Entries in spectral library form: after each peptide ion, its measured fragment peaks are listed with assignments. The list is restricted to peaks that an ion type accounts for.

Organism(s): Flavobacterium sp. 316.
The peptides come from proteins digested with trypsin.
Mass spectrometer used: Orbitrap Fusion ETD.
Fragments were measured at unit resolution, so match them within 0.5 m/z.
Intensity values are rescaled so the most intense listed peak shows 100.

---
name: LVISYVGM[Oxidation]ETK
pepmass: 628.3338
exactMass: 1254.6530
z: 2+
peaks:
- [129.2, 11, "y1-H2O"]
- [136.1, 19, "immonium Y"]
- [147.2, 11, "y1"]
- [185.2, 100, "a2"]
- [213.2, 70, "b2"]
- [230.2, 6, "y2-H2O"]
- [248.2, 10, "y2"]
- [377.2, 8, "y3"]
- [524.3, 5, "y4"]
- [581.3, 24, "y5"]
- [582.3, 10, "y5 13C"]
- [680.4, 20, "y6"]
- [681.4, 6, "y6 13C"]
- [843.5, 15, "y7"]
- [844.4, 8, "y7 13C"]
- [930.4, 33, "y8"]
- [931.3, 17, "y8 13C"]
- [1043.5, 20, "y9"]
- [1044.6, 12, "y9 13C"]
Match confidence: almost certain, 99%

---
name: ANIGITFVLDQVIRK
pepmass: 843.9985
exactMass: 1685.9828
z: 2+
peaks:
- [129.1, 81, "y1-H2O"]
- [147.2, 100, "y1"]
- [169.1, 14, "b2-NH3"]
- [186.1, 27, "b2"]
- [339.2, 11, "b4-NH3"]
- [356.2, 19, "b4"]
- [553.3, 13, "b6-NH3"]
- [643.4, 15, "y5"]
- [700.4, 9, "b7-NH3"]
- [758.6, 9, "y6"]
- [871.5, 18, "y7"]
- [970.5, 24, "y8"]
- [971.4, 16, "y8 13C"]
- [1117.8, 22, "y9"]
- [1218.7, 30, "y10"]
- [1314.8, 15, "y11-NH3"]
- [1388.8, 15, "y12"]
Match confidence: highly likely, 95%

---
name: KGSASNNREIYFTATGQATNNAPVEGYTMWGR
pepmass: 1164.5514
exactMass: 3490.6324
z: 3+
peaks:
- [136.1, 2, "immonium Y"]
- [169.2, 3, "b2-NH3"]
- [175.1, 6, "y1"]
- [232.2, 4, "y2"]
- [401.3, 2, "y3-NH3"]
- [549.3, 3, "y4"]
- [650.3, 4, "y5"]
- [651.2, 1, "y5 13C"]
- [770.5, 3, "b14 2+"]
- [870.4, 9, "y7"]
- [871.4, 3, "y7 13C"]
- [999.4, 6, "y8"]
- [1000.4, 3, "y8 13C"]
- [1054.8, 100, "y20-NH3 2+"]
- [1057.6, 3, "b10"]
- [1098.6, 3, "y9"]
- [1195.5, 18, "y10"]
- [1196.6, 11, "y10 13C"]
- [1266.6, 4, "y11"]
- [1267.7, 3, "y11 13C"]
- [1380.7, 2, "y12"]
Match confidence: almost certain, 99%